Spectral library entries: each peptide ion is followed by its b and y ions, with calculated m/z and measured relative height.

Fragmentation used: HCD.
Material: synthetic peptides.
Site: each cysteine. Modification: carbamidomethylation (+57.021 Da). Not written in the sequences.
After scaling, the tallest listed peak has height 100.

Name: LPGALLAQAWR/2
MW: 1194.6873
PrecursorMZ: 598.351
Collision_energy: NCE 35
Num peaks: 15
175.119 61 y(1)
211.144 88 b(2)
268.166 26 b(3)
339.203 78 b(4)
361.198 13 y(2)
432.235 16 y(3)
452.287 28 b(5)
541.809 100 y(10)(2+)
560.294 28 y(4)
631.331 87 y(5)
744.415 82 y(6)
857.499 54 y(7)
928.536 18 y(8)
985.558 77 y(9)
1082.611 16 y(10)

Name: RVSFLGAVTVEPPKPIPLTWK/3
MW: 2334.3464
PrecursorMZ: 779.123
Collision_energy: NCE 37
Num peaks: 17
147.113 67 y(1)
333.192 49 y(2)
366.214 22 b(7)(2+)
434.240 29 y(3)
466.272 28 b(9)(2+)
588.861 51 y(10)(2+)
603.361 19 b(5)
644.377 100 y(5)
660.383 46 b(6)
731.420 97 b(7)
830.488 40 b(8)
854.513 63 y(7)
931.536 50 b(9)
1030.604 26 b(10)
1079.661 30 y(9)
1159.647 95 b(11)
1176.714 44 y(10)

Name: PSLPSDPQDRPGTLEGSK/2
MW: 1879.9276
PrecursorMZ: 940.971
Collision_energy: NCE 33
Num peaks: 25
147.113 4 y(1)
185.092 33 b(2)
234.145 3 y(2)
291.166 14 y(3)
298.176 18 b(3)
395.229 2 b(4)
420.209 5 y(4)
533.293 4 y(5)
597.288 16 b(6)
642.831 57 y(12)(2+)
700.344 4 y(13)(2+)
743.860 4 y(14)(2+)
788.415 10 y(8)
792.387 73 y(15)(2+)
848.929 16 y(16)(2+)
892.445 5 y(17)(2+)
937.426 2 b(9)
944.516 23 y(9)
1059.543 4 y(10)
1093.527 3 b(10)
1284.654 100 y(12)
1399.681 5 y(13)
1486.713 9 y(14)
1583.766 41 y(15)
1590.776 3 b(15)

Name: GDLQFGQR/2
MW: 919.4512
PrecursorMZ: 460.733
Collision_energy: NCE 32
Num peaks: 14
173.056 5 b(2)
175.119 12 y(1)
254.137 1 y(4)(2+)
286.140 9 b(3)
303.178 5 y(2)
318.167 1 y(5)(2+)
360.199 39 y(3)
374.709 1 y(6)(2+)
414.198 1 b(4)
507.267 100 y(4)
561.267 1 b(5)
618.288 30 b(6)
635.326 46 y(5)
748.410 11 y(6)

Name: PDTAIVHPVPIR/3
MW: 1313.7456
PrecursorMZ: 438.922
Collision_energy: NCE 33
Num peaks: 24
175.119 10 y(1)
193.132 1 y(3)(2+)
213.087 12 b(2)
288.203 1 y(2)
291.192 7 y(5)(2+)
314.135 7 b(3)
359.722 18 y(6)(2+)
367.695 5 b(7)(2+)
385.172 13 b(4)
385.256 36 y(3)
409.256 3 y(7)(2+)
416.222 1 b(8)(2+)
484.324 6 y(4)
498.256 16 b(5)
501.316 4 y(9)(2+)
551.840 10 y(10)(2+)
581.377 100 y(5)
597.324 6 b(6)
609.354 14 y(11)(2+)
718.436 24 y(6)
734.383 2 b(7)
817.504 13 y(7)
930.588 2 y(8)
1001.625 1 y(9)

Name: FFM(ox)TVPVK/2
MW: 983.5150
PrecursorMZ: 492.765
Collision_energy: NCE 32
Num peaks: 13
147.113 26 y(1)
246.181 6 y(2)
295.144 14 b(2)
343.234 100 y(3)
345.696 3 y(6)(2+)
419.231 20 y(7)(2+)
442.180 7 b(3)
442.302 10 y(4)
543.227 3 b(4)
543.350 23 y(5)
642.296 2 b(5)
690.385 51 y(6)
837.454 16 y(7)

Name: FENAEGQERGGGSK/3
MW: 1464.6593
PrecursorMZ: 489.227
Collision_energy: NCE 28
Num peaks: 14
147.113 2 y(1)
277.118 21 b(2)
345.680 1 y(7)(2+)
391.161 4 b(3)
409.709 1 y(8)(2+)
438.220 11 y(9)(2+)
462.198 1 b(4)
502.741 14 y(10)(2+)
538.260 19 y(11)(2+)
561.310 1 y(6)
595.281 100 y(12)(2+)
659.803 27 y(13)(2+)
875.433 3 y(9)
1004.476 3 y(10)

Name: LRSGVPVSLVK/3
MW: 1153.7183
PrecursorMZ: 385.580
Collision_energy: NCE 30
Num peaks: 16
147.113 24 y(1)
207.627 2 b(4)(2+)
246.181 23 y(2)
257.161 1 b(5)(2+)
270.192 7 b(2)
305.687 12 b(6)(2+)
321.713 52 y(6)(2+)
357.224 3 b(3)
359.265 6 y(3)
414.246 77 b(4)
446.297 60 y(4)
513.314 100 b(5)
545.366 31 y(5)
610.367 1 b(6)
642.419 39 y(6)
709.436 1 b(7)

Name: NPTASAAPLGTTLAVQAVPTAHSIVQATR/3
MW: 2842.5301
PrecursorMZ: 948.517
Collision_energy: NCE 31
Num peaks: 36
175.119 5 y(1)
212.103 24 b(2)
276.167 2 y(2)
313.151 12 b(3)
347.204 3 y(3)
384.188 15 b(4)
456.257 2 y(8)(2+)
471.220 8 b(5)
475.262 7 y(4)
542.257 11 b(6)
574.331 9 y(5)
590.825 18 y(11)(2+)
613.294 25 b(7)
640.359 5 y(12)(2+)
687.415 3 y(6)
774.447 12 y(7)
789.442 2 y(15)(2+)
880.452 3 b(10)
881.502 7 y(17)(2+)
911.506 11 y(8)
982.543 6 y(9)
982.550 6 y(19)(2+)
1011.061 7 y(20)(2+)
1082.548 3 b(12)
1083.591 5 y(10)
1116.129 45 y(22)(2+)
1151.647 10 y(23)(2+)
1180.643 100 y(11)
1230.682 8 y(25)(2+)
1266.201 5 y(26)(2+)
1266.669 6 b(14)
1279.712 16 y(12)
1350.749 20 y(13)
1478.807 19 y(14)
1577.876 10 y(15)
1648.913 9 y(16)

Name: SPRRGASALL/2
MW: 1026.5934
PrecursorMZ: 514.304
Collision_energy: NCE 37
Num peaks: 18
132.102 87 y(1)
185.092 6 b(2)
245.186 80 y(2)
277.662 13 b(5)(2+)
313.180 10 b(6)(2+)
341.193 11 b(3)
356.696 55 b(7)(2+)
392.215 100 b(8)(2+)
422.262 9 y(8)(2+)
448.757 86 b(9)(2+)
470.788 37 y(9)(2+)
497.294 13 b(4)
554.316 5 b(5)
625.353 4 b(6)
687.415 18 y(7)
712.385 9 b(7)
783.422 19 b(8)
896.506 5 b(9)

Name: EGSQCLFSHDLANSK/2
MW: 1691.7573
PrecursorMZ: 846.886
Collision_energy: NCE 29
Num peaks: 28
147.113 17 y(1)
187.071 5 b(2)
234.145 48 y(2)
348.188 38 y(3)
402.162 7 b(4)
419.225 30 y(4)
532.309 34 y(5)
562.193 13 b(5)
581.235 5 b(10)(2+)
646.309 19 y(11)(2+)
647.336 23 y(6)
675.277 5 b(6)
710.338 13 y(12)(2+)
753.854 37 y(13)(2+)
773.833 4 b(14)(2+)
782.365 16 y(14)(2+)
784.395 41 y(7)
822.345 4 b(7)
871.427 76 y(8)
1018.495 100 y(9)
1046.436 7 b(9)
1131.579 44 y(10)
1161.463 18 b(10)
1274.547 27 b(11)
1291.610 40 y(11)
1345.584 17 b(12)
1459.627 13 b(13)
1546.659 6 b(14)

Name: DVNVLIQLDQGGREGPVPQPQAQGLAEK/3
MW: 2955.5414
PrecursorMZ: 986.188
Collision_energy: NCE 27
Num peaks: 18
147.113 11 y(1)
215.103 13 b(2)
329.146 60 b(3)
428.214 77 b(4)
541.298 65 b(5)
583.812 39 y(11)(2+)
654.382 20 b(6)
881.466 21 y(17)(2+)
909.977 19 y(18)(2+)
941.505 77 y(9)
974.006 35 y(19)(2+)
1031.519 76 y(20)(2+)
1088.061 52 y(21)(2+)
1152.091 97 y(22)(2+)
1166.616 64 y(11)
1208.633 100 y(23)(2+)
1265.175 65 y(24)(2+)
1265.685 92 y(12)

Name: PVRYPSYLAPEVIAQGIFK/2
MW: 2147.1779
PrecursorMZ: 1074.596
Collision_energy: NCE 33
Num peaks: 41
147.113 18 y(1)
197.128 2 b(2)
294.181 71 y(2)
353.230 19 b(3)
407.265 13 y(3)
464.287 46 y(4)
516.293 11 b(4)
524.285 9 b(9)(2+)
572.811 7 b(10)(2+)
592.345 22 y(5)
613.346 1 b(5)
637.332 31 b(11)(2+)
663.382 39 y(6)
686.867 50 b(12)(2+)
700.378 4 b(6)
743.409 16 b(13)(2+)
776.466 13 y(7)
778.927 9 b(14)(2+)
842.956 6 b(15)(2+)
863.441 11 b(7)
871.467 34 b(16)(2+)
875.535 7 y(8)
928.009 5 b(17)(2+)
976.525 34 b(8)
976.536 34 y(17)(2+)
1001.543 4 b(18)(2+)
1004.578 1 y(9)
1026.070 3 y(18)(2+)
1047.562 100 b(9)
1101.630 32 y(10)
1172.667 12 y(11)
1273.658 27 b(11)
1285.751 4 y(12)
1372.726 26 b(12)
1485.810 22 b(13)
1556.847 19 b(14)
1632.900 4 y(15)
1684.906 9 b(15)
1741.927 5 b(16)
1795.963 2 y(16)
1855.011 6 b(17)

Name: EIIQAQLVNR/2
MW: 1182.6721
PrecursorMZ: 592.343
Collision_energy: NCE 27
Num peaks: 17
243.134 45 b(2)
289.162 20 y(2)
315.190 1 y(5)(2+)
356.218 8 b(3)
388.230 20 y(3)
414.738 8 y(7)(2+)
471.280 26 y(8)(2+)
484.277 6 b(4)
501.314 24 y(4)
527.822 1 y(9)(2+)
555.314 5 b(5)
629.373 44 y(5)
683.372 6 b(6)
700.410 100 y(6)
796.456 2 b(7)
828.469 92 y(7)
941.553 51 y(8)